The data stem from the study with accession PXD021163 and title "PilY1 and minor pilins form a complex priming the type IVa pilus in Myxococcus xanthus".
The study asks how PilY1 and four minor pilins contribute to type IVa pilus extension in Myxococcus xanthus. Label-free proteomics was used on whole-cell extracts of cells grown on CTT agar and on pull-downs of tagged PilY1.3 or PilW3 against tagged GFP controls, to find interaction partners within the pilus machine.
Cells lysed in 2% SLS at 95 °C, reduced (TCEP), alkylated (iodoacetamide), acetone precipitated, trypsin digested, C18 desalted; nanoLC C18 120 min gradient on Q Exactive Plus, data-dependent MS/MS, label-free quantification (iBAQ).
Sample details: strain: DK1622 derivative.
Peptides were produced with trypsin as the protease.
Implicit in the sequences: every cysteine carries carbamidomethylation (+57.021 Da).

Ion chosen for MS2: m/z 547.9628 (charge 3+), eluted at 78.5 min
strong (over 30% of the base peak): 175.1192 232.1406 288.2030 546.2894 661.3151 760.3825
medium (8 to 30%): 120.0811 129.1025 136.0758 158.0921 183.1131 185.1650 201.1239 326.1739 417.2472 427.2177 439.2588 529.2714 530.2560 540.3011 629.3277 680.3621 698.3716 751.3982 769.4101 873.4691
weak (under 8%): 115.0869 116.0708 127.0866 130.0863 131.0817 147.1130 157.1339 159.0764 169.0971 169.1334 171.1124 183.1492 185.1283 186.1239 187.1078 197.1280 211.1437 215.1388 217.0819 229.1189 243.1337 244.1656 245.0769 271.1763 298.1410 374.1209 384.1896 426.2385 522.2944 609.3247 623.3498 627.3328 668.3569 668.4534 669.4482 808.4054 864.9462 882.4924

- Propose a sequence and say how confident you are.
  1. TPVELSAALVDEEIR | almost certain

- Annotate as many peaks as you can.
  175.12 [y1 +R] | 288.20 [y2 +I] | 417.25 [y3 +E] | 546.29 [y4 +E] | 661.32 [y5 +D] | 760.38 [y6 +V] | 873.47 [y7 +L] | 427.22 [b4] | 540.30 [b5 +L] | 627.33 [b6 +S] | 698.37 [b7 +A] | 769.41 [b8 +A] | 882.49 [b9 +L] | 158.09 [y1-NH3] | 271.18 [y2-NH3] | 522.29 [b5-H2O] | 609.32 [b6-H2O] | 680.36 [b7-H2O] | 751.40 [b8-H2O] | 171.11 [a2] | 131.08 [internal SA-CO] | 157.13 [internal AL-CO] | 159.08 [internal SA] | 169.13 [internal PV-CO] | 183.11 [internal LS-H2O] | 185.13 [internal AL] | 197.13 [internal PV] | 201.12 [internal LS] | 215.14 [internal EL-CO] | 217.08 [internal DE-CO] | 229.12 [internal VE] | 243.13 [internal EL] | 245.08 [internal DE] | 326.17 [internal PVE] | 374.12 [internal DEE]

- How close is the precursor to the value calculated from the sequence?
  Computed m/z 547.9613, giving +2.7 ppm error.

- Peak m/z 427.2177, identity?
  The m/z 427.2177 peak is b4, meaning the first 4 residues (TPVE), charge 1+.